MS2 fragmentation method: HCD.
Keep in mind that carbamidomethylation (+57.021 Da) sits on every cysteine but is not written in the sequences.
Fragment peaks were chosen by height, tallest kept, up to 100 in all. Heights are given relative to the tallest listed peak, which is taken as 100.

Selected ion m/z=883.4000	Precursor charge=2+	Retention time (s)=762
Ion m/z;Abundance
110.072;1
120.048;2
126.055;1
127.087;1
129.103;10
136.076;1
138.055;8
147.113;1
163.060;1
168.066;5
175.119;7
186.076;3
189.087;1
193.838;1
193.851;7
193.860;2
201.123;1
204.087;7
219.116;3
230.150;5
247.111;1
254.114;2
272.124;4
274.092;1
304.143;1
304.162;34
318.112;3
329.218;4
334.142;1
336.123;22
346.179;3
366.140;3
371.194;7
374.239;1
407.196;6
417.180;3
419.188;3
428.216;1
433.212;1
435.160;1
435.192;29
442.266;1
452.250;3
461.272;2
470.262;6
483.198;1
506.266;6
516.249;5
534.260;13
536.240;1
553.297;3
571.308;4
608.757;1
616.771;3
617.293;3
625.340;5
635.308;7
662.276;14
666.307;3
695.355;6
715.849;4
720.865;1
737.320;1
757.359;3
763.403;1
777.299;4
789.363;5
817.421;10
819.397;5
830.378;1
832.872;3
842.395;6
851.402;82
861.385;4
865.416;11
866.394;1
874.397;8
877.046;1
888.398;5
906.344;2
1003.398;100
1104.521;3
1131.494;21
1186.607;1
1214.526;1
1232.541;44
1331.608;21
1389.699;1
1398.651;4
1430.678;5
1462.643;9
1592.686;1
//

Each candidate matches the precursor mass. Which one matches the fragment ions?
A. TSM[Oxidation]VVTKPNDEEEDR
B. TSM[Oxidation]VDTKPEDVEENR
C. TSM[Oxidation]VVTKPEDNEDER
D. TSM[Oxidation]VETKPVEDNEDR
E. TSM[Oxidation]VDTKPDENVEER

Option C. Count of matched b and y ions: 19 for A, 10 for B, 24 for C, 13 for D and 13 for E.

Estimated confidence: very strong
Fragment matches: 175.119 (y1); 189.087 (b2); 201.123 (VT internal); 219.116 (M[Oxidation]V-CO internal); 230.150 (TK internal); 247.111 (M[Oxidation]V internal); 272.124 (b3-CH4SO); 304.162 (y2); 318.112 (b3-H2O); 329.218 (VTK internal); 334.142 (SM[Oxidation]V internal); 336.123 (b3); 346.179 (M[Oxidation]VV internal); 371.194 (b4-CH4SO); 407.196 (a4); 417.180 (b4-H2O); 419.188 (y3); 433.212 (SM[Oxidation]VV internal); 435.192 (b4); 470.262 (b5-CH4SO); 506.266 (a5); 516.249 (b5-H2O); 534.260 (b5); 571.308 (b6-CH4SO); 616.771 (y10^2); 617.293 (b6-H2O); 635.308 (b6); 662.276 (y5); 666.307 (y11^2); 715.849 (y12^2); 757.359 (y13-CH4SO^2); 763.403 (b7); 777.299 (y6); 789.363 (y13^2); 832.872 (y14^2); 851.402 (precursor-CH4SO^2); 874.397 (precursor-H2O^2); 906.344 (y7); 1003.398 (y8); 1104.521 (b10); 1131.494 (y9); 1214.526 (y10-H2O); 1232.541 (y10); 1331.608 (y11); 1430.678 (y12); 1462.643 (b13)